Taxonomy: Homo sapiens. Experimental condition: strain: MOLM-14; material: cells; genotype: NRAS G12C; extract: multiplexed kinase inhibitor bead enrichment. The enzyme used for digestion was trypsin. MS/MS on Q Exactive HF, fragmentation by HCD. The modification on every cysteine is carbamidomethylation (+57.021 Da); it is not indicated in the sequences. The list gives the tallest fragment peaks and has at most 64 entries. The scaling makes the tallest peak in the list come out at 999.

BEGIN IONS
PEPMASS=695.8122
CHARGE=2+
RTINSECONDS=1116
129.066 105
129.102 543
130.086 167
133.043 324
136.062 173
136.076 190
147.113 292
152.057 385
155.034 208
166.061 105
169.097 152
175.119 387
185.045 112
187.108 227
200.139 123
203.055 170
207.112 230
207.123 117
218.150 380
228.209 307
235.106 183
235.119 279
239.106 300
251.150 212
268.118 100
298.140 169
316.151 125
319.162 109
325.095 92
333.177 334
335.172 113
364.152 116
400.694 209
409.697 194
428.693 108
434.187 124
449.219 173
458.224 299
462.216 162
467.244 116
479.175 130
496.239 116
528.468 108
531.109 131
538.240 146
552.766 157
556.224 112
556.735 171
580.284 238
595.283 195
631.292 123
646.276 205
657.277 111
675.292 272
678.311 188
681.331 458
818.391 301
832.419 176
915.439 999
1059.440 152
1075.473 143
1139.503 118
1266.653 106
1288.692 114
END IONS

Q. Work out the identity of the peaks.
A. {"y7": 915.44, "y5": 681.33, "y1": 175.12, "immonium C(cam)": 133.04, "y6": 818.39, "y7++": 458.22, "y4": 580.28, "b2": 187.11, "y6-H2O++": 400.69, "y10++": 646.28, "y6++": 409.70, "immonium Y": 136.08, "y7-H2O++": 449.22, "b3-H2O": 298.14, "b2-H2O": 169.10, "y8++": 538.24, "y8": 1075.47, "b3": 316.15}

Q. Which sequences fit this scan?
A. VSECPHTYQNR - 0.99

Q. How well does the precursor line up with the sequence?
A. The mass error is +0.2 ppm, as the calculated m/z is 695.8121.